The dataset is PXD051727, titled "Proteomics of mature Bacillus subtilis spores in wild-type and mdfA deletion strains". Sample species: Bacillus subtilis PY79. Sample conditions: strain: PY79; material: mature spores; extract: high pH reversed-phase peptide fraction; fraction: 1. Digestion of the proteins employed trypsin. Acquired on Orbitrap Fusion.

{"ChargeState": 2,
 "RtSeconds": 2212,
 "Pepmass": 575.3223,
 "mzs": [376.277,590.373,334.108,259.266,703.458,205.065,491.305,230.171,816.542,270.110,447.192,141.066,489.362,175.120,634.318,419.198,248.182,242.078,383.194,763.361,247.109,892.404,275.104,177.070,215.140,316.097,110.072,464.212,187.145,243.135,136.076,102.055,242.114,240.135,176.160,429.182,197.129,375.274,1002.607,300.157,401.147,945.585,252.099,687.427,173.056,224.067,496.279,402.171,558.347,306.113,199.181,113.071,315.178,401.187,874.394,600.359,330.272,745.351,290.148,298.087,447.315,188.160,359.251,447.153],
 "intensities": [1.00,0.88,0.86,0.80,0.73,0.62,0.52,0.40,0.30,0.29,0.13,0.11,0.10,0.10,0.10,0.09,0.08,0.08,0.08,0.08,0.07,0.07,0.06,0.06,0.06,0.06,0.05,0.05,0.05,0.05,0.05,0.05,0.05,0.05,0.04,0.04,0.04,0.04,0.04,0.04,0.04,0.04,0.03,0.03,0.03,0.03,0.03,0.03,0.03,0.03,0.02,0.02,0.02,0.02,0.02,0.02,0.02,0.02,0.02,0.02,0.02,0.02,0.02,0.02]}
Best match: M[Oxidation]GEIIVDK[TMT6plex] (99%)
Modified residues: oxidation on M1 and a TMT 6/10/11-plex tag on K8; Elemental formula: C47[13C]4H89N10[15N]O16S; Calculated mass: 1148.6314 Da; Mass error: -1.2 ppm; Intensity explained: 72%; From protein: NADH dehydrogenase (ahpF, P42974); Species: Bacillus subtilis; Precursor neutral mass: 1148.630 Da
Marked peaks:
y1	376.277
y3	590.373
b3	334.108
y4	703.458
b2	205.065
y2	491.305
whole tag	230.171
y5	816.542
b3-CH4SO	270.110
b4	447.192
b2-CH4SO	141.066
a4	419.198
b4-CH4SO	383.194
a2	177.070
internal-EI-CO	215.140
b3-H2O	316.097
internal-EI	243.135
imm E	102.055
b4-H2O	429.182
y7	1002.607
internal-GEI	300.157
y6	945.585
b5-CH4SO	496.279
a3	306.113
y1-NH3	359.251